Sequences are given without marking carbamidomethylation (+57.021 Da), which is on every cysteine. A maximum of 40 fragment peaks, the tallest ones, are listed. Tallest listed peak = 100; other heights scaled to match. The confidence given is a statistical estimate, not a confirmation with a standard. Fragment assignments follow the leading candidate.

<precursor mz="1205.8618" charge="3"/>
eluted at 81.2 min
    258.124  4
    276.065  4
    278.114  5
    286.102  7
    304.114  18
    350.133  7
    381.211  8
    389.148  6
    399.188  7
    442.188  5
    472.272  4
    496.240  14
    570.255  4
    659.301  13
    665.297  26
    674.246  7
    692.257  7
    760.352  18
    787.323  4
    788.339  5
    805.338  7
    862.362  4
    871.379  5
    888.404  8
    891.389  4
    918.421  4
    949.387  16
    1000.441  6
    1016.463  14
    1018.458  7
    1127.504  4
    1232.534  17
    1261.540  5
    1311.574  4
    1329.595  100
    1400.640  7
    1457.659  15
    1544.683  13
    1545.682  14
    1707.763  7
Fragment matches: y3 +YAK = 381.211, y4 +D = 496.240, y5 +Y = 659.301, y6 +T = 760.352, y7 +Q = 888.404, y8 +Q = 1016.463, y10 +SE = 1232.534, y11 +P = 1329.595, y11++ = 665.297, y12 +A = 1400.640, y13 +G = 1457.659, y14 +S = 1544.683, y15 +Y = 1707.763, b3 +SDT = 304.114, b6 +ICD = 692.257, b7 +L = 805.338, b8 +G = 862.362, b10 +GV = 1018.458, b12 +NE = 1261.540, y7-NH3 = 871.379, y9-H2O = 1127.504, y11-H2O = 1311.574, b3-H2O = 286.102, b4-H2O = 399.188, b6-H2O = 674.246, b7-H2O = 787.323, b10-H2O = 1000.441, int(CD) = 276.065, int(NY) = 278.114, int(YGE) = 350.133, int(ICD) = 389.148, int(PSEQQ) = 570.255, y14 isotope = 1545.682
Candidate peptides:
1. SDTICDLGGVNELANYGEYSGAPSEQQTYDYAK (firm, 99%)
Chemical formula: C154H227N39O60S
Calculated mass: 3614.5631 Da
Protein: ATP-citrate synthase (ACLY, P53396)
Species: Homo sapiens
Measured neutral mass: 3614.564 Da
Order not fixed by the main ion series: S1-T3, I4-D6, G9-V10, N11-E12, L13-E18, S24-E25, Y31-K33

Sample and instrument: Taxonomy: Homo sapiens. Recorded for this sample: clinical group: rheumatoid arthritis; material: CD14+ monocytes; treatment: tocilizumab; time: 4 months; method: LC-MS/MS Q Exactive. Precursor fragmentation: HCD.